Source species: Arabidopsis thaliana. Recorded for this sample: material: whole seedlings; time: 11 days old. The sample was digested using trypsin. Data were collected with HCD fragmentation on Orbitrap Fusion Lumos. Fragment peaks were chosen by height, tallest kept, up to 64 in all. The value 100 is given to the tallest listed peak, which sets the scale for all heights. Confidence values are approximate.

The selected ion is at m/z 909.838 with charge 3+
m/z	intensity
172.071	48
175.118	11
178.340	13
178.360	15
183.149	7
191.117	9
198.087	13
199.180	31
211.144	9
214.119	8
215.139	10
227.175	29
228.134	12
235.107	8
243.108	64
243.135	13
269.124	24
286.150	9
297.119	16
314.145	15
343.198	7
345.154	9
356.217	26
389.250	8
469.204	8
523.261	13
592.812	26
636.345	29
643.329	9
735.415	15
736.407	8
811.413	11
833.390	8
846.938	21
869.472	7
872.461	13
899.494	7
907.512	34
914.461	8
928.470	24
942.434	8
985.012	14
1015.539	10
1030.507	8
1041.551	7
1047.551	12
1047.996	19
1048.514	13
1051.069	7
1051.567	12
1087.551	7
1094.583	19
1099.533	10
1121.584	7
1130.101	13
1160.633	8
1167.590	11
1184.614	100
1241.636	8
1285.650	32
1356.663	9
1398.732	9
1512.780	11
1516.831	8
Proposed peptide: LLELASATDPTVLDKLC(cam)ASLNINKK
P(correct): 0.90
Formula: C119H207N31O39S
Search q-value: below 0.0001
Protein match: Protein THYLAKOID FORMATION 1, chloroplastic (THF1, Q9SKT0)
Location: 210-234
Measured neutral mass: 2726.492 Da
Fragment matches: 389.250 -> y3 | 1047.551 -> y9 | 1160.633 -> y10 | 907.512 -> y16++ | 1051.069 -> y19++ | 1094.583 -> y20++ | 1130.101 -> y21++ | 227.175 -> b2 | 356.217 -> b3 | 1121.584 -> y21-NH3++ | 199.180 -> a2 | 343.198 -> int. LASA | 1051.567 -> y19++ iso1